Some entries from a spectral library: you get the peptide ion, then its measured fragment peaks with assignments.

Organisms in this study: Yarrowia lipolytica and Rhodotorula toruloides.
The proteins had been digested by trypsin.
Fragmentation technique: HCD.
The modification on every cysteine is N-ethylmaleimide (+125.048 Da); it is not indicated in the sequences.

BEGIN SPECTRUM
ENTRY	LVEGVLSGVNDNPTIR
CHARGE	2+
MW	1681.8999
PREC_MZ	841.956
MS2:
<112.140, 5>
<113.627, 5>
<113.718, 5>
<140.165, 5>
<155.224, 6>
<161.799, 6>
<162.685, 7>
<169.060, 9>
<178.326, 30>
<185.164, 13> <a2>
<194.201, 7>
<207.213, 8>
<207.608, 7>
<213.159, 8> <b2>
<221.925, 7>
<229.116, 9>
<242.351, 10>
<286.140, 8> <internal VEG>
<399.222, 13> <b4>
<426.281, 29>
<470.297, 15>
<600.342, 12> <y5>
<672.286, 15>
<723.415, 40>
<794.490, 9>
<815.991, 8>
<822.482, 100>
<829.413, 14> <y7>
<860.400, 48>
<928.469, 12> <y8>
<985.506, 35> <y9>
<1072.532, 61> <y10>
<1185.620, 60> <y11>
<1256.583, 10>
<1265.643, 19>
<1341.717, 12> <y13>
<1364.718, 22>
<1470.750, 12> <y14>
END SPECTRUM
How sure: confident, 99%

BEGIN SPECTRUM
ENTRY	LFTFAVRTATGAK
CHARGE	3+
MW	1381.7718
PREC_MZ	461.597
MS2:
<110.070, 5>
<120.080, 35> <imm. F>
<129.101, 10> <y1-H2O>
<130.064, 3>
<130.085, 5> <y1-NH3>
<136.075, 11>
<147.112, 12> <y1>
<173.128, 4>
<175.119, 5>
<178.318, 17>
<215.138, 21>
<218.149, 4> <y2>
<221.128, 7>
<233.163, 26> <a2>
<243.133, 21>
<245.136, 4>
<257.159, 5> <y3-H2O>
<258.144, 8> <y3-NH3>
<261.159, 9> <b2>
<275.171, 12> <y3>
<280.149, 4>
<300.157, 4>
<325.393, 4>
<362.203, 10> <b3>
<416.227, 6>
<417.900, 6>
<424.181, 5>
<437.516, 4>
<437.759, 8> <y9²⁺>
<443.261, 13>
<452.236, 4>
<455.593, 8> <precursor-H2O³⁺>
<511.293, 15> <y10²⁺>
<561.816, 100> <y11²⁺>
<564.803, 4>
<566.806, 4>
<579.300, 7>
<580.298, 7>
<626.347, 20> <y12-H2O²⁺>
<635.350, 42> <y12²⁺>
<676.372, 4>
<677.374, 7>
<678.367, 19>
<679.371, 38> <b6>
<696.349, 7>
<703.370, 6>
<807.407, 7>
<808.411, 17>
<874.513, 5> <y9>
<976.520, 7>
END SPECTRUM
How sure: confident, 99%